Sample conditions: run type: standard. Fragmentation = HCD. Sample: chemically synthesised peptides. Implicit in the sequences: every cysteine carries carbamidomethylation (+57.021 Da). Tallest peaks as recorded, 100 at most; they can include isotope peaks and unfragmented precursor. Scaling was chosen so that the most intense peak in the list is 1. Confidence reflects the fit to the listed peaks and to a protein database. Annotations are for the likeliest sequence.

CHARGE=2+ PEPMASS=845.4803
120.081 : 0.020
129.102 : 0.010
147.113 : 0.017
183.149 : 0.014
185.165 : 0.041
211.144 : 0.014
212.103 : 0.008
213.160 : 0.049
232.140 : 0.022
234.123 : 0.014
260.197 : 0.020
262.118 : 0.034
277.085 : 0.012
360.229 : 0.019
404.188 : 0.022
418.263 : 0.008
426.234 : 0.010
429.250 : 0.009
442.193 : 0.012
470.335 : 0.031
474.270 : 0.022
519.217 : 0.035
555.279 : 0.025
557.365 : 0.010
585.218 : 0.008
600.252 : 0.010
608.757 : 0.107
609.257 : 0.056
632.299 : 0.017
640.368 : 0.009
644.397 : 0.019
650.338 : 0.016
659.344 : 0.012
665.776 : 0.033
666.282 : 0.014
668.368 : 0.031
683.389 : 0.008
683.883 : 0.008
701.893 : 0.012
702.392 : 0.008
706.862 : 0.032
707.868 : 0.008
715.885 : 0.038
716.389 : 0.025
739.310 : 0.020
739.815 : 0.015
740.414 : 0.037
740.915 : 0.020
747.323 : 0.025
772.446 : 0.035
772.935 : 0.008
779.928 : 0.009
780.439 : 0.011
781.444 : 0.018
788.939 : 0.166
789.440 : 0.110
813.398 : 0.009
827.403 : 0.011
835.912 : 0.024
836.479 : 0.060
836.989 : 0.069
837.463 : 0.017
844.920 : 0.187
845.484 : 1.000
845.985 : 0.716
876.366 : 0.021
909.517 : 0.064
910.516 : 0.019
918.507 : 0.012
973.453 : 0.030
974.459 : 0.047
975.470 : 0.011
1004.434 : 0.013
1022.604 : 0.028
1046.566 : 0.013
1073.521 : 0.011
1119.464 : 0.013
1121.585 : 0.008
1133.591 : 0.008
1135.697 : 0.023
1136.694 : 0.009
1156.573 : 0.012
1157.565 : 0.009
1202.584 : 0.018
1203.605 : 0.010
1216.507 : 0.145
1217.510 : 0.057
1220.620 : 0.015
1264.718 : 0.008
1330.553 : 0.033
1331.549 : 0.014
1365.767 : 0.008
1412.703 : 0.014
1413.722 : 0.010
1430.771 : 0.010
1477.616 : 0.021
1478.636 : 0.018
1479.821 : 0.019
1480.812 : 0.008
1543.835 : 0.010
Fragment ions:
147.113 → y1 +K
260.197 → y2 +L
470.335 → y4 +PL
557.365 → y5 +S
644.397 → y6 +S
772.446 → y7 +Q
909.517 → y8 +H
1022.604 → y9 +I
1135.697 → y10 +L
1264.718 → y11 +E
1365.767 → y12 +T
683.389 → y12++
1479.821 → y13 +N
740.414 → y13++
788.939 → y14++ +P
211.144 → b2 +IP
426.234 → b4 +NT
555.279 → b5 +E
668.368 → b6 +L
781.444 → b7 +I
918.507 → b8 +H
1046.566 → b9 +Q
1133.591 → b10 +S
1220.620 → b11 +S
659.344 → b12++ +P
1430.771 → b13 +L
715.885 → b13++
1543.835 → b14 +L
129.102 → y1-H2O
779.928 → y14-H2O++
780.439 → y14-NH3++
650.338 → b6-H2O
1203.605 → b11-NH3
183.149 → a2
640.368 → a6
836.479 → precursor-H2O++
845.484 → precursor++
212.103 → PN internal
442.193 → PNTE internal
716.389 → b13++ isotope
740.915 → y13++ isotope
789.440 → y14++ isotope
845.985 → precursor++ isotope
910.516 → y8 isotope
1136.694 → y10 isotope
Peptide call: IPNTELIHQSSPLLK [99%]
Modifications: none
Monoisotopic mass: 1688.9461 Da
Mass error: -0.0 ppm
Share of listed intensity explained: 65%
Bond coverage: 14 of 14
Observed mass: 1688.946 Da
Residues the ladder does not order: none
Probable co-eluting peptide: LVFNPDQEDLDGDGR [z=2] - b2 213.160, y2 232.140, b3 360.229, y4 404.188, b4 474.270, y5 519.217, y6 632.299, y7 747.323, y8 876.366, y9 1004.434, y11 1216.507, y12 1330.553, y13 1477.616